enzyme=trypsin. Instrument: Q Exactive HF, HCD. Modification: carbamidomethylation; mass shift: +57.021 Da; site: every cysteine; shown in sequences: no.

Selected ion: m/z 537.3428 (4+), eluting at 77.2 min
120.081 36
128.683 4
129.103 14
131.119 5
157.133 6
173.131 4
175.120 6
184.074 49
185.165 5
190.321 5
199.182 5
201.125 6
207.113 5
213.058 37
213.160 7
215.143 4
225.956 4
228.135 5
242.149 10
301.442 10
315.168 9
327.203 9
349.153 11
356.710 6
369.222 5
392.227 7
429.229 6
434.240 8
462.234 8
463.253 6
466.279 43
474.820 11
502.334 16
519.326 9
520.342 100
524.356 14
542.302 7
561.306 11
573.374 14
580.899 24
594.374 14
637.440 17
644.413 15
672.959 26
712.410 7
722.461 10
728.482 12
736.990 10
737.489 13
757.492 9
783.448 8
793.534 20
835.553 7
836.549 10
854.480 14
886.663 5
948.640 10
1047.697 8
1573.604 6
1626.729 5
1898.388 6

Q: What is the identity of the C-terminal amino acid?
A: The residue is arginine (R).

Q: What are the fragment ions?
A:
F immonium 120.081
y1 175.120
a2 207.113
int SNL 315.168
int NLV 327.203
b3 349.153
y3 369.222
a4 434.240
b4 462.234
y4 466.279
y8++ 474.820
y9++ 524.356
b5 561.306
y10++ 580.899
y5 594.374
y11++ 637.440
y12++ 672.959
y6 722.461
y13-NH3++ 728.482
y13++ 736.990
y13++ isotope 737.489
y14++ 793.534
y7 835.553
y8 948.640
y9 1047.697

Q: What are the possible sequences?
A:
  FSNLVLQALLVLLKKPPPR [confident, 99%]

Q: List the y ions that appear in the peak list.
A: y1, y3, y4, y5, y6, y7, y8, y9, y10, y11, y12, y13 and y14.

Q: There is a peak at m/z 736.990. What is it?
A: The m/z 736.990 peak is y13++, meaning the last 13 residues (QALLVLLKKPPPR), charge 2+.

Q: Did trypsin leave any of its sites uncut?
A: 1 skipped, after K14.